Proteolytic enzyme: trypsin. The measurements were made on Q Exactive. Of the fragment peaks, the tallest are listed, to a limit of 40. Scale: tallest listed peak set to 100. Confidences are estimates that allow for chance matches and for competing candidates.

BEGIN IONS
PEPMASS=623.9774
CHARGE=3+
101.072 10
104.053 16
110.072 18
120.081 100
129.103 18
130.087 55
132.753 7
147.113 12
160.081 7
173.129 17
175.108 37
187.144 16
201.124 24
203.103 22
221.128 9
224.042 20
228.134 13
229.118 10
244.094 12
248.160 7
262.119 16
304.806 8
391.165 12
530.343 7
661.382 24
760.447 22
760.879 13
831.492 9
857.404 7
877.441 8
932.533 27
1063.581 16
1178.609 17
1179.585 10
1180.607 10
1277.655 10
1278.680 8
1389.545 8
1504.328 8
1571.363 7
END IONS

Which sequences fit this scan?
TTFNEVDMTAVMNLRK
Estimated probability: 0.99

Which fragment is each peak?
ion	m/z
y1	147.113
y4	530.343
y5	661.382
y6	760.447
y7	831.492
y8	932.533
y9	1063.581
y10	1178.609
y11	1277.655
y13++	760.879
b2	203.103
y1-H2O	129.103
y1-NH3	130.087
a2	175.108
internal EV-CO	201.124
internal NL	228.134
internal EV	229.118
internal NE	244.094
internal FN	262.119
imm(M)	104.053
imm(F)	120.081

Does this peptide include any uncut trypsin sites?
Cleavage did not occur after R15; the total is 1.

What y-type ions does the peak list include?
y1, y4, y5, y6, y7, y8, y9, y10, y11 and y13.

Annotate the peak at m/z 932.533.
The identity of the m/z 932.533 peak is y8: the last 8 residues (TAVMNLRK), charge 1+.